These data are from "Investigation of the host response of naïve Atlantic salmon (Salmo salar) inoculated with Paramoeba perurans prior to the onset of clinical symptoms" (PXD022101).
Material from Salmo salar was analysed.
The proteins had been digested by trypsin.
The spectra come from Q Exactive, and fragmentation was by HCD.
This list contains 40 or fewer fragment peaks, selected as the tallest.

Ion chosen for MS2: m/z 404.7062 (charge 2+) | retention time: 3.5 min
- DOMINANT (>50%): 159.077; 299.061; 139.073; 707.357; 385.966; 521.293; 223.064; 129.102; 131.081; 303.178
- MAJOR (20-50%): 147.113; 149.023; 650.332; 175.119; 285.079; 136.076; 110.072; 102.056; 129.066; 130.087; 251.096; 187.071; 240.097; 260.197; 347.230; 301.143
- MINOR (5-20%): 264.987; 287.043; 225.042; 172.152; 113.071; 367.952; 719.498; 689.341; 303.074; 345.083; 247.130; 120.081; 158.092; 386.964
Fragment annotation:
* 147.113 = y(1)
* 260.197 = y(2)
* 347.230 = y(3)
* 521.293 = y(5)
* 650.332 = y(6)
* 707.357 = y(7)
* 159.077 = b(2)
* 129.102 = y(1)-H2O
* 130.087 = y(1)-NH3
* 689.341 = y(7)-H2O
* 131.081 = a(2)
* 102.056 = E immonium
Sequence: TGESSSIK
Estimated probability: 0.99
Theoretical neutral mass: 807.3974 Da; Precursor mass error: +0.5 ppm; Backbone bonds with an ion: 6 of 7; From protein: Complement C3 (LOC106569365, A0A1S3LZ12); Species: Salmo salar; Precursor neutral mass: 807.398 Da; Stretches of unproven order: none